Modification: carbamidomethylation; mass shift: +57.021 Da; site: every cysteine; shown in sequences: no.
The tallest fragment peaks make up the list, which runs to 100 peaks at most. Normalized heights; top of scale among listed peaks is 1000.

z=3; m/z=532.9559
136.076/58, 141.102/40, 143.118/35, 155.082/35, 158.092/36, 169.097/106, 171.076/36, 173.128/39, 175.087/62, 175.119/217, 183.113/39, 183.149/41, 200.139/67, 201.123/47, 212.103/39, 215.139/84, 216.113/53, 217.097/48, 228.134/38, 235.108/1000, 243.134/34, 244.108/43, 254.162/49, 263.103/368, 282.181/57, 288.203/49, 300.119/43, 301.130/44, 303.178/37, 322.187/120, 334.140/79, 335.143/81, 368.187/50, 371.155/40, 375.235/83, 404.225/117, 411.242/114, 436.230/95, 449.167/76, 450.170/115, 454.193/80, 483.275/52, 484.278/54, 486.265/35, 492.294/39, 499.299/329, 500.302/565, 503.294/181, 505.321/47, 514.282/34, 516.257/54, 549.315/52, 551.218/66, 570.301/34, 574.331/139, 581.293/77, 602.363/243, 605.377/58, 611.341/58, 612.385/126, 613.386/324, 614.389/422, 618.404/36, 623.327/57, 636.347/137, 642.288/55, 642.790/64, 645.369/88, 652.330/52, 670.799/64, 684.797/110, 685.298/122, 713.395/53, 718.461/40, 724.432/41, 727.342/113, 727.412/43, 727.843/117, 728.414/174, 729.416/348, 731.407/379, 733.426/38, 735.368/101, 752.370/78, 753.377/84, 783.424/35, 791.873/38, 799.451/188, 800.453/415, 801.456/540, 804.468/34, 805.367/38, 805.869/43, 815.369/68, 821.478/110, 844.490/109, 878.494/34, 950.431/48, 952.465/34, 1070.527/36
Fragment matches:
  175.119 y1 +R
  288.203 y2 +L
  375.235 y3 +S
  503.294 y4 +Q
  602.363 y5 +V
  731.407 y6 +E
  844.490 y7 +L
  169.097 b2 +PA
  282.181 b3 +I
  581.293 b6 +PSD
  652.330 b7 +A
  753.377 b8 +T
  158.092 y1-NH3
  486.265 y4-NH3
  713.395 y6-H2O
  735.368 b8-H2O
  141.102 a2
First choice: PAIPSDATLEVQSLR
ID confidence: very high, 99%
PTMs: none
Formula: C69H117N19O24
Monoisotopic mass: 1595.8519 Da
Error: -3.8 ppm
Explained intensity: 17%
Cleavages seen: 11 of 14
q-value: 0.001
Organism: Homo sapiens
Observed mass: 1595.846 Da
Peptide ends: one end was not made by the enzyme

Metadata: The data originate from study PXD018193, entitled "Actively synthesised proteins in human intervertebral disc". Organism: Homo sapiens. Sample details: material: annulus fibrosus; treatment: ex vivo explant culture with heavy arginine and lysine in hypoxia (1% oxygen); time: 7 days; medium: arginine- and lysine-free alpha-MEM with 10% dialysed FBS, Arg6 and Lys4. Proteolysis was carried out with trypsin. Setup: Orbitrap Fusion Lumos, HCD.